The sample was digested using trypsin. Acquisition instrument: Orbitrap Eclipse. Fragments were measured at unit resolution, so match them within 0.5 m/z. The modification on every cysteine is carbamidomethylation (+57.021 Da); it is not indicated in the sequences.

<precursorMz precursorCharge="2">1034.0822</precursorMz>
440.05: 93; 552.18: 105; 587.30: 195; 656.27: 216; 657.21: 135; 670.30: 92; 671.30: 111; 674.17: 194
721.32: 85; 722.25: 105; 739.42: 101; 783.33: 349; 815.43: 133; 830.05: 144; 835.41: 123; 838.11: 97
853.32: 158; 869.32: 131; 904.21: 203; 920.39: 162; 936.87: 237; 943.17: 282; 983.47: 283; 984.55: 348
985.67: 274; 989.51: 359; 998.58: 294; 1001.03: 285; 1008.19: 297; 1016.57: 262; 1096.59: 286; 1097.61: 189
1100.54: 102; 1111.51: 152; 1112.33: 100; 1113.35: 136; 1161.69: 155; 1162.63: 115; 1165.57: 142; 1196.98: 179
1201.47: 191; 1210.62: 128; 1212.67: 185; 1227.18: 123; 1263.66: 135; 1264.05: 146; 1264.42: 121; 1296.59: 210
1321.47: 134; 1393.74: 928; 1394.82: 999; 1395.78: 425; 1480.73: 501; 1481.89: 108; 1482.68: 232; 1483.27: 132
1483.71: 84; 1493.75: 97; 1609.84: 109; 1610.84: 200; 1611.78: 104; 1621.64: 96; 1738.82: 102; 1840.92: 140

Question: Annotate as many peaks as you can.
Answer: 670.30 (y6), 783.33 (y7), 983.47 (y9), 1096.59 (y10), 1296.59 (y12), 1393.74 (y13), 1480.73 (y14), 1609.84 (y15), 1738.82 (y16), 920.39 (y17++), 587.30 (b5), 674.17 (b6), 440.05 (b4-H2O), 1493.75 (b14-NH3), 1482.68 (a14), 1097.61 (y10 13C), 1394.82 (y13 13C), 1481.89 (y14 13C)

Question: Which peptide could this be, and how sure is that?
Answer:
1. QVTEESPSLLTVIIEIAPK, secure

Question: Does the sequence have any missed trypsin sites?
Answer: No site was missed.